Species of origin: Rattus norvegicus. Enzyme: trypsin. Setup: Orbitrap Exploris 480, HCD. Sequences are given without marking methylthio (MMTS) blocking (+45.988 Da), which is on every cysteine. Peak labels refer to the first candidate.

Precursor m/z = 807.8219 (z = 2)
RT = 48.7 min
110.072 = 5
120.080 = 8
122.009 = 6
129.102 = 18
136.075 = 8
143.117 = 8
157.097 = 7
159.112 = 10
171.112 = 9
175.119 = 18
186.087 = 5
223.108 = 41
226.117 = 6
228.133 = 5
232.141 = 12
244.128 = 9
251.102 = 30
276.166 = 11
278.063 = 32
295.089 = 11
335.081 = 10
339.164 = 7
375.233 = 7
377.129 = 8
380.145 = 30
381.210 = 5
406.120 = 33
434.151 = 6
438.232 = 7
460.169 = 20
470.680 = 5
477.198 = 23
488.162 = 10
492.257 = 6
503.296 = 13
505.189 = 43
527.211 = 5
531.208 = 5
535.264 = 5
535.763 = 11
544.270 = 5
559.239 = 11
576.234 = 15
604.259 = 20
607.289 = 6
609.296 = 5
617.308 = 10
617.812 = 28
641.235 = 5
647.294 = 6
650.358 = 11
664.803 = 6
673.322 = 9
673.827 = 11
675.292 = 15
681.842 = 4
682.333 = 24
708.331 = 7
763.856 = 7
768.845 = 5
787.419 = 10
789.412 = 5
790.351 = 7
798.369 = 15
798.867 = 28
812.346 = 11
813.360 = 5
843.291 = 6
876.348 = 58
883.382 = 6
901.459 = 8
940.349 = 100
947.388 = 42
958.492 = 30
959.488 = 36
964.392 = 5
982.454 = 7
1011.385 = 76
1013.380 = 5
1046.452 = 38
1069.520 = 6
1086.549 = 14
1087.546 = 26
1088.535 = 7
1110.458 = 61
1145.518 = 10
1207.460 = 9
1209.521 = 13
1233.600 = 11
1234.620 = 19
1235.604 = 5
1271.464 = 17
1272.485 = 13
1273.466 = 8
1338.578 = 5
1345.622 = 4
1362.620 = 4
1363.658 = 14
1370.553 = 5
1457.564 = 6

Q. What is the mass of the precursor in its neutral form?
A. Neutral mass = 2 × (m/z − 1.00728) = 1613.629 Da.

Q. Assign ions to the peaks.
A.
- 175.119: y1 +R
- 232.141: y2 +G
- 641.235: y5 +M(+15.99)M(+15.99)D
- 843.291: y7 +SD
- 940.349: y8 +P
- 470.680: y8++
- 1011.385: y9 +A
- 1110.458: y10 +V
- 1209.521: y11 +V
- 278.063: b3 +AGC
- 406.120: b4 +Q
- 505.189: b5 +V
- 604.259: b6 +V
- 675.292: b7 +A
- 876.348: y8-CH4SO
- 947.388: y9-CH4SO
- 1046.452: y10-CH4SO
- 1145.518: y11-CH4SO
- 488.162: b5-NH3
- 477.198: a5
- 335.081: int GCQ
- 377.129: int CQV
- 434.151: int GCQV

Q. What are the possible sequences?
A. AGCQVVAPSDM(+15.99)M(+15.99)DGR
Confidence in the match: 0.99